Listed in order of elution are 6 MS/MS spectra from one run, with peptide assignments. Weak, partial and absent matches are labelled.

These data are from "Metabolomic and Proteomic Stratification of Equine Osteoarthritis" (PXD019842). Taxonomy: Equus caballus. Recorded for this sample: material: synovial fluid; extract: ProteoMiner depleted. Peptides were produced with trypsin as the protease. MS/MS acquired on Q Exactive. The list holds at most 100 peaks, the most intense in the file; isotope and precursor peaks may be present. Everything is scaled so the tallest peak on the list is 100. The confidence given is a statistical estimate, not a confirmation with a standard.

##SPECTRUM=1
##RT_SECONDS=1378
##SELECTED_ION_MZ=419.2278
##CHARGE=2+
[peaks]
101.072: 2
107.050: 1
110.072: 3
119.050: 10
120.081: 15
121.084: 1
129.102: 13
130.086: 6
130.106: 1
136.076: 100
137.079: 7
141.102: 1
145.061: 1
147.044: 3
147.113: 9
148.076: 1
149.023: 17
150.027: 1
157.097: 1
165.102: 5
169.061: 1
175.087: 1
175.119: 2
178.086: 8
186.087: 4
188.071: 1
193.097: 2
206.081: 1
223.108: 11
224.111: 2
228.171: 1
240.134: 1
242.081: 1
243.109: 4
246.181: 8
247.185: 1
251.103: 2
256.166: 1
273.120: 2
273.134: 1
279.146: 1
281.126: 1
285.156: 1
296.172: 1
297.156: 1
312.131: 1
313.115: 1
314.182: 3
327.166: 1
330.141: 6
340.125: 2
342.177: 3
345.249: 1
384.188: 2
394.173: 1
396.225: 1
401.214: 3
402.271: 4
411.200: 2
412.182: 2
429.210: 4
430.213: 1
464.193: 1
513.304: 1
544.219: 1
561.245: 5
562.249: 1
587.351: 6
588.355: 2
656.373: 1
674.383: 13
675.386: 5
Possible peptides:
  YSGQGVVK (confident)
Formula: C37H60N10O12; Calculated mass: 836.4392 Da; Error: +2.2 ppm; Share of listed intensity explained: 66%; Backbone bonds with an ion: 6 of 7; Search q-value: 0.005; Observed mass: 836.441 Da
Fragment matches: y1 147.113, y2 246.181, y3 345.249, y4 402.271, y6 587.351, y7 674.383, b2 251.103, y1-18 129.102, y1-17 130.086, y2-18 228.171, y5-17 513.304, y7-18 656.373, a2 223.108, internal-SG 145.061, internal-GV 157.097, internal-GQ 186.087, internal-GQG 243.109, internal-GVV 256.166, internal-SGQ 273.120, internal-QGV 285.156, internal-SGQG 330.141, internal-GQGV 342.177, imm Q 101.072, imm Y 136.076, y1-18 isotope 130.106, imm Y isotope 137.079, a2 isotope 224.111, y2 isotope 247.185, y6 isotope 588.355, y7 isotope 675.386

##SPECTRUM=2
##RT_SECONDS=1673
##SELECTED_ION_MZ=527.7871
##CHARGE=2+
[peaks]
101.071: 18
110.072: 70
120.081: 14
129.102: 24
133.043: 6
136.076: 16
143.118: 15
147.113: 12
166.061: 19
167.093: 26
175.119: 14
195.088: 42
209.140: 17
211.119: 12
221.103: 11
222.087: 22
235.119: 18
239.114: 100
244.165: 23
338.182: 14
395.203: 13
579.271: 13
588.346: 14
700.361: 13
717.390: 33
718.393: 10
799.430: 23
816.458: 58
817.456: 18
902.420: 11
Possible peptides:
  THVESLRVN (fairly confident)
Formula: C44H75N15O15; Calculated mass: 1053.5567 Da; Error: +2.8 ppm; Share of listed intensity explained: 54%; Backbone bonds with an ion: 3 of 8; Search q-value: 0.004; Observed mass: 1053.560 Da
Fragment matches: y5 588.346, y6 717.390, y7 816.458, b2 239.114, b3 338.182, y6-17 700.361, y7-17 799.430, b2-18 221.103, a2 211.119, imm H 110.072, y6 isotope 718.393, y7 isotope 817.456

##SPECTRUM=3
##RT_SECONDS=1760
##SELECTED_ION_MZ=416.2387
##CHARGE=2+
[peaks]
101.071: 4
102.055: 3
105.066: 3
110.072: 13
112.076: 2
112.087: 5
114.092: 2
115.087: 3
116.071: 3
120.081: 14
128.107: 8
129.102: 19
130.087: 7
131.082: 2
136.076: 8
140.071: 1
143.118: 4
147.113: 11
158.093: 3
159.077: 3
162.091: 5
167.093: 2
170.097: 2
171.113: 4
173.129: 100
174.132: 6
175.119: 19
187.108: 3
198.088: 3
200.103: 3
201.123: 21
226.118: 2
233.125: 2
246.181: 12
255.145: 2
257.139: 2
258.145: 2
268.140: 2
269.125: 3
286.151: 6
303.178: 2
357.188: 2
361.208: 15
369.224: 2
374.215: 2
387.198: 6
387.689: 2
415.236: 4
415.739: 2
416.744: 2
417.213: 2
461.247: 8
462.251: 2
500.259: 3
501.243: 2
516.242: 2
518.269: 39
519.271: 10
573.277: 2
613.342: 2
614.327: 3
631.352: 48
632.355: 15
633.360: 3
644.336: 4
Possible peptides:
  SILGSAQR (confident)
Formula: C34H62N12O12; Calculated mass: 830.4610 Da; Error: +2.2 ppm; Share of listed intensity explained: 64%; Backbone bonds with an ion: 6 of 7; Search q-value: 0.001; Observed mass: 830.463 Da
Fragment matches: y1 175.119, y2 303.178, y3 374.215, y4 461.247, y5 518.269, y6 631.352, b2 201.123, y1-17 158.093, y2-17 286.151, y3-17 357.188, y5-18 500.259, y5-17 501.243, y6-18 613.342, y6-17 614.327, a2 173.129, internal-SA-28 131.082, internal-LG-28 143.118, internal-SA 159.077, internal-LG 171.113, internal-AQ 200.103, internal-LGS 258.145, imm Q 101.071, imm R-17 112.087, a2 isotope 174.132, y4 isotope 462.251, y5 isotope 519.271, y6 isotope 632.355, y6 2nd isotope 633.360

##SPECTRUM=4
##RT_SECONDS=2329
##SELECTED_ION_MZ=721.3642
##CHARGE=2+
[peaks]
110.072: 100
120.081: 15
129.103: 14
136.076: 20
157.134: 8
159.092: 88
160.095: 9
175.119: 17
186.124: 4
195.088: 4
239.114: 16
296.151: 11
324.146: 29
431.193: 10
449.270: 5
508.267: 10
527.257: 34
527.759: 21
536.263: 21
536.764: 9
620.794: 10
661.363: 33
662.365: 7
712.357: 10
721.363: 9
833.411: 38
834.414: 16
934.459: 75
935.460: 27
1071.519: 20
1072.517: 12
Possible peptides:
  ALWHTGDTASQVR (fairly confident)
Formula: C62H96N20O20; Calculated mass: 1440.7110 Da; Error: +2.0 ppm; Share of listed intensity explained: 90%; Backbone bonds with an ion: 5 of 12; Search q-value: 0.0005; Observed mass: 1440.714 Da
Fragment matches: y1 175.119, y6 661.363, y8 833.411, y9 934.459, y10 1071.519, y10(2+) 536.263, b4 508.267, y10-18(2+) 527.257, y11-17(2+) 620.794, a2 157.134, precursor-18(2+) 712.357, precursor(2+) 721.363, internal-HT 239.114, internal-WH-28 296.151, internal-WH 324.146, imm H 110.072, imm W 159.092, imm W isotope 160.095, y10-18(2+) isotope 527.759, y10(2+) isotope 536.764, y6 isotope 662.365, y8 isotope 834.414, y9 isotope 935.460, y10 isotope 1072.517

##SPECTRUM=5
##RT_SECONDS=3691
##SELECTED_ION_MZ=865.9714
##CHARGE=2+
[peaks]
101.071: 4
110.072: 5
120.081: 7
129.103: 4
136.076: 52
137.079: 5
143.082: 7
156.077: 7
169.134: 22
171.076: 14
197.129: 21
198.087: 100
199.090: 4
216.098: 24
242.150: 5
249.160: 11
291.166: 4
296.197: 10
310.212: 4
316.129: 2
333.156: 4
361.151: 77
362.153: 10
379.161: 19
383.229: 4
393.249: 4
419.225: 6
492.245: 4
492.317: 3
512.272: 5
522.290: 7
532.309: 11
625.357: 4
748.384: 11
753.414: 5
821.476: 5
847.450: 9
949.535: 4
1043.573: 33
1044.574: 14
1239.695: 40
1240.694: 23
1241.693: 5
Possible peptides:
  [+57.0215]-GTYIPVPVVSELQSGK (leaning)
Observed mass: 1729.928 Da
Fragment matches: y3 291.166, y4 419.225, y5 532.309, y7 748.384, y8 847.450, y10 1043.573, y10(2+) 522.290, y12 1239.695, b2 216.098, b3 379.161, b4 492.245, y1-18 129.103, b2-18 198.087, b3-18 361.151, internal-PV-28 169.134, internal-PV 197.129, internal-LQ 242.150, internal-VPV 296.197, internal-IPV 310.212, internal-PVVS 383.229, internal-PVPV 393.249, internal-PVPVV 492.317, internal-PVVSE 512.272, internal-PVVSEL 625.357, imm Q 101.071, imm Y 136.076, imm Y isotope 137.079, b2-18 isotope 199.090, b3-18 isotope 362.153, y10 isotope 1044.574, y12 isotope 1240.694, y12 2nd isotope 1241.693

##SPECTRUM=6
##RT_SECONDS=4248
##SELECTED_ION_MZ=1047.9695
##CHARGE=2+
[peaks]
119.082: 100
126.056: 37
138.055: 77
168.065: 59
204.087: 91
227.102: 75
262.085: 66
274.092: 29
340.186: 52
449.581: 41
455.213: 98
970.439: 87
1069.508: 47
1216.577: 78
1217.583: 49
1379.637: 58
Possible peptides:
  TC[+57.0215]PELDYFVAFSSVSC[+57.0215]GR (fairly confident)
Formula: C91H135N23O30S2; Calculated mass: 2093.9187 Da; Error: +2.8 ppm; Share of listed intensity explained: 51%; Backbone bonds with an ion: 5 of 17; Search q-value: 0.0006; Observed mass: 2093.924 Da
Fragment matches: y9 970.439, y10 1069.508, y11 1216.577, y12 1379.637, b2 262.085, internal-PEL 340.186, internal-PELD 455.213, y11 isotope 1217.583